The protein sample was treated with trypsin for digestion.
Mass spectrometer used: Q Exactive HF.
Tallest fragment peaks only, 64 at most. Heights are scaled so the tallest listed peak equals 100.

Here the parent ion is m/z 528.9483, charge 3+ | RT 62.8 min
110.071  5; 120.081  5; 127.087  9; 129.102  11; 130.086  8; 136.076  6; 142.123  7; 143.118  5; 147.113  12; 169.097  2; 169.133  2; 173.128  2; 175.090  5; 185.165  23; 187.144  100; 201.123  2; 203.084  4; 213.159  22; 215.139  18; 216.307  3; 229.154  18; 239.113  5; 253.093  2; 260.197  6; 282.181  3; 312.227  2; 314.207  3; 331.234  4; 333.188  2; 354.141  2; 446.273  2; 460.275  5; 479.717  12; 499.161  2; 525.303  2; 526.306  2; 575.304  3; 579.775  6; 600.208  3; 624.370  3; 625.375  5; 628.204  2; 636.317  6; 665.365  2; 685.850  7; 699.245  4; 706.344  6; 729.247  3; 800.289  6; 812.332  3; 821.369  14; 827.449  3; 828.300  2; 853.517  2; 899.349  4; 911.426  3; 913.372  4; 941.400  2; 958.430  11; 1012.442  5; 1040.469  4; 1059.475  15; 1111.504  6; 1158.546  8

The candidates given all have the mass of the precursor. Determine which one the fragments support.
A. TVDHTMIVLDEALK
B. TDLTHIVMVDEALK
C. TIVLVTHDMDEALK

C: TIVLVTHDMDEALK. Compare the matched b and y ions: 6 for A, 5 for B and 16 for C.

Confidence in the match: 99%
Peaks accounted for: 147.113 -> y(1), 260.197 -> y(2), 331.234 -> y(3), 460.275 -> y(4), 575.304 -> y(5), 706.344 -> y(6), 821.369 -> y(7), 958.430 -> y(8), 479.717 -> y(8)²⁺, 1059.475 -> y(9), 1158.546 -> y(10), 579.775 -> y(10)²⁺, 636.317 -> y(11)²⁺, 685.850 -> y(12)²⁺, 215.139 -> b(2), 314.207 -> b(3), 129.102 -> y(1)-H2O, 130.086 -> y(1)-NH3, 941.400 -> y(8)-NH3, 187.144 -> a(2), 173.128 -> int. VT-CO, 185.165 -> int. IV-CO, 201.123 -> int. VT, 213.159 -> int. IV, 239.113 -> int. TH, 253.093 -> int. HD, 312.227 -> int. VLV, 354.141 -> int. THD, 499.161 -> int. HDMD, 110.071 -> immonium H